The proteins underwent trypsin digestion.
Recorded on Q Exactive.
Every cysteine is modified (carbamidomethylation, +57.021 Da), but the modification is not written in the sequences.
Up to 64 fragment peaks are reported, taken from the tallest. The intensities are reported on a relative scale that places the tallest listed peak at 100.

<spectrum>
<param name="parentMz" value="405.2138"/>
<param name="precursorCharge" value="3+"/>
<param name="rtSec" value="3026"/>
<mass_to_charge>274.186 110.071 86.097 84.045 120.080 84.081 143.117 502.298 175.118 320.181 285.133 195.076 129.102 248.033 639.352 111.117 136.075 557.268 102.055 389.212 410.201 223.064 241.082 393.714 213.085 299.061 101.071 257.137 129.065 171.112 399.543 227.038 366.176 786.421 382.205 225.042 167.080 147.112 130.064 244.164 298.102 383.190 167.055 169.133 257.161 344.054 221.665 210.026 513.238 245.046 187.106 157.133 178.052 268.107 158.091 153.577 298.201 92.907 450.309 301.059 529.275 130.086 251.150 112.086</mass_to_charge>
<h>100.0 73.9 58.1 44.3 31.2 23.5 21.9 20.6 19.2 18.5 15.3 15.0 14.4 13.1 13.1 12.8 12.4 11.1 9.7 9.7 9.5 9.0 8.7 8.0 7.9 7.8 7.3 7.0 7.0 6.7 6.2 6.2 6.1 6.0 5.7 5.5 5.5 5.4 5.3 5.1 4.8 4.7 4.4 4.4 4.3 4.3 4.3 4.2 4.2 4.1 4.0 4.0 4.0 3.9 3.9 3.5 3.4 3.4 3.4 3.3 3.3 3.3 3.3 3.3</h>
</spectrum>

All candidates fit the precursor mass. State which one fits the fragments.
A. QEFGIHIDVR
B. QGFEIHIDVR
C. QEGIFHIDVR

Chosen: C (QEGIFHIDVR). Match counts for b and y ions: 6 for A, 6 for B and 8 for C.

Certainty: 0.99
Matched peaks: [(274.186, "y2"), (110.071, "imm(H)"), (86.097, "imm(L/I)"), (84.045, "imm(E-H2O)"), (120.080, "imm(F)"), (143.117, "internal GI-CO"), (502.298, "y4"), (175.118, "y1"), (320.181, "y5++"), (285.133, "internal FH"), (639.352, "y5"), (557.268, "b5-H2O"), (102.055, "imm(E)"), (389.212, "y3"), (410.201, "b4-H2O"), (241.082, "b2-NH3"), (393.714, "y6++"), (101.071, "a1"), (257.137, "internal FH-CO"), (171.112, "internal GI"), (399.543, "precursor-NH3+++"), (366.176, "internal HID"), (786.421, "y6"), (298.102, "b3-NH3"), (257.161, "y2-NH3"), (158.091, "y1-NH3"), (251.150, "internal HI"), (112.086, "imm(R-NH3)")]